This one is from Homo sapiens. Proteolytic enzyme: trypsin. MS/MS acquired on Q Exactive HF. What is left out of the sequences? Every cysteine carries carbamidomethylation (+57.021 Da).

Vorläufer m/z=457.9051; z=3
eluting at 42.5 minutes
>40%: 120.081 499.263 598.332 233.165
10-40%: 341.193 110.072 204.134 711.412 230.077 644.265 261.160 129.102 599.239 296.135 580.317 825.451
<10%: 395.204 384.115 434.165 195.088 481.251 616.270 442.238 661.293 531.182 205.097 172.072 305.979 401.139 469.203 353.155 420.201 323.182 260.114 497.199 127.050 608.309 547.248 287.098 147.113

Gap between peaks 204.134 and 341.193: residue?
The spacing comes out at 137.059. That corresponds to histidine (H), residue mass 137.059.

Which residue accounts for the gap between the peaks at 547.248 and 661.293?
Taking the difference yields 114.045, in agreement with asparagine (N), residue mass 114.043.

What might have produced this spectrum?
IFGNDNIVGTHGK
Assignment confidence: 99%

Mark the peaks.
110.072 [Imm-H]; 120.081 [Imm-F]; 129.102 [y1-H2O+]; 147.113 [y1+]; 172.072 [internal-GN]; 195.088 [internal-HG]; 204.134 [y2+]; 205.097 [internal-FG]; 230.077 [internal-ND]; 233.165 [a2+]; 261.160 [b2+]; 287.098 [internal-GND]; 296.135 [internal-GTH]; 323.182 [y3-H2O+]; 341.193 [y3+]; 353.155 [internal-GTHG]; 395.204 [internal-VGTH]; 401.139 [internal-GNDN]; 434.165 [internal-FGND]; 442.238 [y4+]; 481.251 [y5-H2O+]; 499.263 [y5+]; 547.248 [b5+]; 580.317 [y6-H2O+]; 598.332 [y6+]; 644.265 [b6-NH3+]; 661.293 [b6+]; 711.412 [y7+]; 825.451 [y8+]

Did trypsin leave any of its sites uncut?
There are none.